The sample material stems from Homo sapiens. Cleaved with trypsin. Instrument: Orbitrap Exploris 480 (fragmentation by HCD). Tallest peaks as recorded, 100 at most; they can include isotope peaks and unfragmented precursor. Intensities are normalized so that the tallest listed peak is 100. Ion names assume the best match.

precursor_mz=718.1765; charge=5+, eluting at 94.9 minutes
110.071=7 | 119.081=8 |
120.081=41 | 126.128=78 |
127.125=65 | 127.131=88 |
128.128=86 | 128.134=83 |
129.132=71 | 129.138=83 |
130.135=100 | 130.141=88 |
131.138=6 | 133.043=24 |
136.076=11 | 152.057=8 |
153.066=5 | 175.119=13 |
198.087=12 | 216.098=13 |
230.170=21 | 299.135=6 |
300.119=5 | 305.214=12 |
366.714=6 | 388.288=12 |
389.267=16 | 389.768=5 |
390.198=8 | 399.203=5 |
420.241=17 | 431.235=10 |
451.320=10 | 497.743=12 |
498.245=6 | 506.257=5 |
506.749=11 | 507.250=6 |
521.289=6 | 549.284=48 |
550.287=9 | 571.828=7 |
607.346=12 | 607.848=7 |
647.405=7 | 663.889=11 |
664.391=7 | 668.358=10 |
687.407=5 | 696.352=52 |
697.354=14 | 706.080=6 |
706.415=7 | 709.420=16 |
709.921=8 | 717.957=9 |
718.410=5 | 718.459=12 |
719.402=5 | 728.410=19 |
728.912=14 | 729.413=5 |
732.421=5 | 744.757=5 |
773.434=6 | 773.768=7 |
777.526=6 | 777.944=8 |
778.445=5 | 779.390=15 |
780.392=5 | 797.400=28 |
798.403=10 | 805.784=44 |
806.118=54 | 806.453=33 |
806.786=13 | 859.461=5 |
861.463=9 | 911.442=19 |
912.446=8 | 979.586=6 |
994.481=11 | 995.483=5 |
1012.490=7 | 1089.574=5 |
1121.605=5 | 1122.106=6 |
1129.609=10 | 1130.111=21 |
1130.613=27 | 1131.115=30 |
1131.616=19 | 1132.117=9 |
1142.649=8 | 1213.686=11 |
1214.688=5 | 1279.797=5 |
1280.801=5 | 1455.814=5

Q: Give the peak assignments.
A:
175.119	y1
777.526	y4
389.267	y4²⁺
979.586	y6
1142.649	y7
571.828	y7²⁺
1213.686	y8
607.346	y8²⁺
663.889	y9²⁺
1455.814	y10
728.410	y10²⁺
777.944	y11²⁺
706.080	y13³⁺
773.434	y15³⁺
805.784	y16³⁺
420.241	b1
549.284	b2
696.352	b3
797.400	b4
911.442	b5
1012.490	b6
779.390	b4-H2O
994.481	b6-H2O
521.289	a2
668.358	a3
198.087	int. TN-H2O
216.098	int. TN
300.119	int. PSD
732.421	int. PSDK(tmtpro)
861.463	int. PSDK(tmtpro)E
120.081	imm F
133.043	imm C(cam)
136.076	imm Y
305.214	whole tag
126.128	reporter
127.125	reporter
127.131	reporter
128.128	reporter
128.134	reporter
129.132	reporter
129.138	reporter
130.135	reporter
130.141	reporter
131.138	reporter
389.768	y4²⁺ isotope
550.287	b2 isotope
607.848	y8²⁺ isotope
664.391	y9²⁺ isotope
697.354	b3 isotope
706.415	y13³⁺ isotope
728.912	y10²⁺ isotope
729.413	y10²⁺ 2nd isotope
773.768	y15³⁺ isotope
778.445	y11²⁺ isotope
780.392	b4-H2O isotope
798.403	b4 isotope
806.118	y16³⁺ isotope
806.453	y16³⁺ 2nd isotope
806.786	y16³⁺ 3rd isotope
912.446	b5 isotope
995.483	b6-H2O isotope
1214.688	y8 isotope

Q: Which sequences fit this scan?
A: (tmtpro)-DEFTNTC(cam)PSDK(tmtpro)EVEIAYSDVAK(tmtpro)R [99%]